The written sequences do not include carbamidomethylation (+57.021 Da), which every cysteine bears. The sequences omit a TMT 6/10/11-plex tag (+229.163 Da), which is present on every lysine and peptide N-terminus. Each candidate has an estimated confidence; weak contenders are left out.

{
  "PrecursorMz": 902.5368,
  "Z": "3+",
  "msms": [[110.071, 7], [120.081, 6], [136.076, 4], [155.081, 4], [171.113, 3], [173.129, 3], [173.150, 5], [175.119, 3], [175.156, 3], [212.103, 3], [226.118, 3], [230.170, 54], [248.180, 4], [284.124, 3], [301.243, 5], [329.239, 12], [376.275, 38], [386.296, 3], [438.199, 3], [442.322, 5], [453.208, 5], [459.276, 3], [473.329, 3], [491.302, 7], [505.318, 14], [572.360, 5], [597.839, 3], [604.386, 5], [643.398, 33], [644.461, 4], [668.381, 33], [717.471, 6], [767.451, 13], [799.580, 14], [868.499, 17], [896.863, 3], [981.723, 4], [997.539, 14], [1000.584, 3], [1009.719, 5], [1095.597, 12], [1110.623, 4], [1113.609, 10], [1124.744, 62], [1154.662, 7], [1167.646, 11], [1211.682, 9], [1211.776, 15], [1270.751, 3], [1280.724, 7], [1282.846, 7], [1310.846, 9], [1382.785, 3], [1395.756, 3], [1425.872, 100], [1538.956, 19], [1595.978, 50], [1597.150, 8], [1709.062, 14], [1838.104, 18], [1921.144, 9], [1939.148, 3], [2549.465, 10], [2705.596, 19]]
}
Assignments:
m/z 376.275: y1 +K
m/z 505.318: y2 +E
m/z 668.381: y3 +Y
m/z 767.451: y4 +V
m/z 868.499: y5 +T
m/z 997.539: y6 +E
m/z 1110.623: y7 +L
m/z 1167.646: y8 +G
m/z 1280.724: y9 +L
m/z 1395.756: y10 +D
m/z 329.239: b1 +V
m/z 442.322: b2 +L
m/z 799.580: b3 +K
m/z 1009.719: b5 +PL
m/z 1124.744: b6 +D
m/z 1211.776: b7 +S
m/z 1310.846: b8 +V
m/z 1425.872: b9 +D
m/z 1538.956: b10 +L
m/z 1595.978: b11 +G
m/z 1709.062: b12 +L
m/z 1838.104: b13 +E
m/z 1939.148: b14 +T
m/z 1921.144: b14-18
m/z 301.243: a1
m/z 981.723: a5
m/z 1282.846: a8
m/z 896.863: precursor-17^3
m/z 2705.596: precursor
m/z 171.113: LG internal
m/z 136.076: imm. Y
m/z 230.170: intact tag
Possible identities:
  VLKPLDSVDLGLETVYEK (confident, 99%)
Modifications: only the fixed ones
Elemental formula: C116[13C]12H212N23[15N]3O36
Calculated monoisotopic mass: 2704.5871 Da
Explained intensity: 76%
Backbone bonds with an ion: 16 of 17
Neutral mass: 2704.589 Da

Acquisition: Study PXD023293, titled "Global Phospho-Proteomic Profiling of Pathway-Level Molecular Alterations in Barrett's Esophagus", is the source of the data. The sample material stems from Homo sapiens. Experimental condition: material: esophageal biopsy; multiplexed: Barrett's esophagus, paired adjacent normal and non-Barrett's control biopsies. The peptides result from digestion with trypsin. Spectra from Q Exactive HF-X. The software merged each recognised isotope cluster into one peak at charge 1.